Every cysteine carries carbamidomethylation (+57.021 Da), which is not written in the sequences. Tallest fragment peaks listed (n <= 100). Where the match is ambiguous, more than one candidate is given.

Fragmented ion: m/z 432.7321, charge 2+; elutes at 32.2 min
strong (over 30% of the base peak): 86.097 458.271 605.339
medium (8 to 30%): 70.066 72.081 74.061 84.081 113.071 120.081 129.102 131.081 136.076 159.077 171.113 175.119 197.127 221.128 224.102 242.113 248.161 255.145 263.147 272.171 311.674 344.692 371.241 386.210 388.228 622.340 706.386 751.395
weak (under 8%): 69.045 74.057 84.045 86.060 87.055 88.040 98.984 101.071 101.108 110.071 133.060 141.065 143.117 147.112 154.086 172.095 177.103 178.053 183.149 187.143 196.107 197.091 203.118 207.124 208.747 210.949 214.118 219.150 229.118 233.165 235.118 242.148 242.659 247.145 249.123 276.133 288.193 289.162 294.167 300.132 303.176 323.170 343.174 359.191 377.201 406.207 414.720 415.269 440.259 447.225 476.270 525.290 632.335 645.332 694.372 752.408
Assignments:
m/z 175.119: y_1 +R
m/z 272.171: y_2 +P
m/z 371.241: y_3 +V
m/z 458.271: y_4 +S
m/z 605.339: y_5 +F
m/z 303.176: y_5^2
m/z 706.386: y_6 +T
m/z 159.077: b_2 +GT
m/z 255.145: y_2-NH3
m/z 440.259: y_4-H2O
m/z 221.128: y_4-NH3^2
m/z 294.167: y_5-H2O^2
m/z 344.692: y_6-H2O^2
m/z 141.065: b_2-H2O
m/z 242.113: b_3-H2O
m/z 131.081: a_2
m/z 197.127: internal VP
m/z 249.123: internal TF
m/z 70.066: immonium P
m/z 72.081: immonium V
m/z 74.061: immonium T
m/z 120.081: immonium F
Assignment: GTTFSVPR (0.99)
Elemental formula: C38H61N11O12
Calculated mass: 863.4501 Da
Matched intensity: 46%
Cleavages seen: 6 of 7
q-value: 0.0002
From protein: 6-deoxyerythronolide-B synthase (RAM_03165, A0A9R0NR65)
Location: 1309-1316
Organism: Amycolatopsis mediterranei
Neutral mass: 863.450 Da
Order not fixed by the main ion series: G1-T2
Probably mixed in: LGAFVETK [z=2] - y_1 147.112, b_2 171.113, b_3 242.148, y_2 248.161, y_3 377.201, y_4 476.270, y_6 694.372, y_7 751.395

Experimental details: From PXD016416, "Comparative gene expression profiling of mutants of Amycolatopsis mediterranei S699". Organism: Amycolatopsis mediterranei S699. Recorded for this sample: material: cells. The proteins were cleaved with trypsin. Instrument used: Q Exactive.